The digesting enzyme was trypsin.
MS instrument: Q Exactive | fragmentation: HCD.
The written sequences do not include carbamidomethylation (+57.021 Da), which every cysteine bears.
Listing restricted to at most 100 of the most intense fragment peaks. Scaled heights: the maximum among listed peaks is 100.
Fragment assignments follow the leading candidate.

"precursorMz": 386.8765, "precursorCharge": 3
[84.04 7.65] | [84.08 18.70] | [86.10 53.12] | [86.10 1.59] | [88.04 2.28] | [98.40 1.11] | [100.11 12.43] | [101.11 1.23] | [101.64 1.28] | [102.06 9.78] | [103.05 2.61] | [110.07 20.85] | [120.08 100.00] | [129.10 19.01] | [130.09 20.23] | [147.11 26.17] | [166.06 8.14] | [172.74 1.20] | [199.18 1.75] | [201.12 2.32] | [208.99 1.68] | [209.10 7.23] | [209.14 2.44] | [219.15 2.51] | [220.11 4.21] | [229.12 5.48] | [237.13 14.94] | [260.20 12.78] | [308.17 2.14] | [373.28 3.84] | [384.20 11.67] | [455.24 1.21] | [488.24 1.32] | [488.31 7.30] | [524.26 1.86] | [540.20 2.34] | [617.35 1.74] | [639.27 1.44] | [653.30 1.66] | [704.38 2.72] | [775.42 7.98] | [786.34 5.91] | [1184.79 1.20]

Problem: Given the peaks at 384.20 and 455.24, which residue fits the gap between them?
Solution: The step is 71.04; alanine (A) has residue mass 71.04 and matches it.

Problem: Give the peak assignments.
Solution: {"147.11": "y1", "260.20": "y2", "373.28": "y3", "488.31": "y4", "617.35": "y5", "704.38": "y6", "775.42": "y7", "384.20": "b3", "455.24": "b4", "786.34": "b7", "129.10": "y1-H2O", "130.09": "y1-NH3", "524.26": "b5-H2O", "653.30": "b6-H2O", "219.15": "a2", "201.12": "internal-DL-CO", "209.10": "internal-HA", "209.14": "internal-VH-CO", "229.12": "internal-DL", "237.13": "internal-VH", "308.17": "internal-VHA", "84.04": "immonium E-H2O", "84.08": "immonium K-NH3", "86.10": "immonium L/I", "88.04": "immonium D", "101.11": "immonium K", "102.06": "immonium E", "110.07": "immonium H", "120.08": "immonium F"}

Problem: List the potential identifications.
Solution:
* FVHASEDLLK	0.99

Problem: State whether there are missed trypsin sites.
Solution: No missed sites.